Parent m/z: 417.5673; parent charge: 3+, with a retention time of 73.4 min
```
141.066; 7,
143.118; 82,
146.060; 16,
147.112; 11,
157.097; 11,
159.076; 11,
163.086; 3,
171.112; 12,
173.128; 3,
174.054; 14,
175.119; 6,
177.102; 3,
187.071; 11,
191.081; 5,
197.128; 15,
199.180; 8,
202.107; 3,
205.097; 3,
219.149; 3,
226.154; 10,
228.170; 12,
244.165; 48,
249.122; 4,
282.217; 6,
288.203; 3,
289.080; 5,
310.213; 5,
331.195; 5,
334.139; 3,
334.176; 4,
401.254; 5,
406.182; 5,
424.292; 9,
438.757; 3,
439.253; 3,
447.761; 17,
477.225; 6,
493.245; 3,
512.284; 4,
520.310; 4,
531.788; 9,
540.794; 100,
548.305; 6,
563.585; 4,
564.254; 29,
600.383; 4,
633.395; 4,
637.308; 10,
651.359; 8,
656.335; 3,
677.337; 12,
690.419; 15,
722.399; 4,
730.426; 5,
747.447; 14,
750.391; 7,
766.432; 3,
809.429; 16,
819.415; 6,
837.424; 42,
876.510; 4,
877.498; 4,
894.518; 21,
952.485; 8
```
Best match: GIGEFFRLSPK [0.99]
Modified residues: none
Formula: C59H91N15O15
Monoisotopic mass: 1249.6819 Da
Source protein: PCNA-associated factor (PCLAF, Q15004)
Residues: 64-74
Protein's organism: Homo sapiens
Order taken from the database: G1-I2, R7-L8
Labelled peaks:
```
141.066; 7 unknown,
143.118; 82 a2,
146.060; 16 unknown,
147.112; 11 y1,
157.097; 11 y3-H2O++,
159.076; 11 internal GE-CO,
163.086; 3 unknown,
171.112; 12 b2,
173.128; 3 unknown,
174.054; 14 unknown,
175.119; 6 unknown,
177.102; 3 unknown,
187.071; 11 internal GE,
191.081; 5 unknown,
197.128; 15 unknown,
199.180; 8 unknown,
202.107; 3 unknown,
205.097; 3 unknown,
219.149; 3 unknown,
226.154; 10 y2-H2O,
228.170; 12 unknown,
244.165; 48 y2,
249.122; 4 unknown,
282.217; 6 unknown,
288.203; 3 unknown,
289.080; 5 unknown,
310.213; 5 unknown,
331.195; 5 y3,
334.139; 3 internal GEF,
334.176; 4 unknown,
401.254; 5 unknown,
406.182; 5 unknown,
424.292; 9 unknown,
438.757; 3 y7-H2O++,
439.253; 3 y7-NH3++,
447.761; 17 y7++,
477.225; 6 unknown,
493.245; 3 unknown,
512.284; 4 y8++,
520.310; 4 unknown,
531.788; 9 y9-H2O++,
540.794; 100 y9++,
548.305; 6 unknown,
563.585; 4 unknown,
564.254; 29 unknown,
600.383; 4 y5,
633.395; 4 unknown,
637.308; 10 unknown,
651.359; 8 unknown,
656.335; 3 unknown,
677.337; 12 unknown,
690.419; 15 unknown,
722.399; 4 unknown,
730.426; 5 y6-NH3,
747.447; 14 y6,
750.391; 7 unknown,
766.432; 3 unknown,
809.429; 16 unknown,
819.415; 6 unknown,
837.424; 42 unknown,
876.510; 4 y7-H2O,
877.498; 4 y7-NH3,
894.518; 21 y7,
952.485; 8 unknown
```

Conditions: Organism: Homo sapiens. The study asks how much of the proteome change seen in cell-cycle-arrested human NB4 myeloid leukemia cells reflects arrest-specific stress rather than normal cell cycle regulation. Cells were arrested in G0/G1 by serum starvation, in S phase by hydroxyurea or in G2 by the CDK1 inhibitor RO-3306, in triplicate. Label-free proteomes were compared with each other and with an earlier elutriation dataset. Conditions of this sample: strain: NB4; material: cells; medium: RPMI-1640; method: label-free nanoLC-MS/MS, Q Exactive, Top10 HCD. Enzyme: trypsin. Fragment ions were generated by HCD.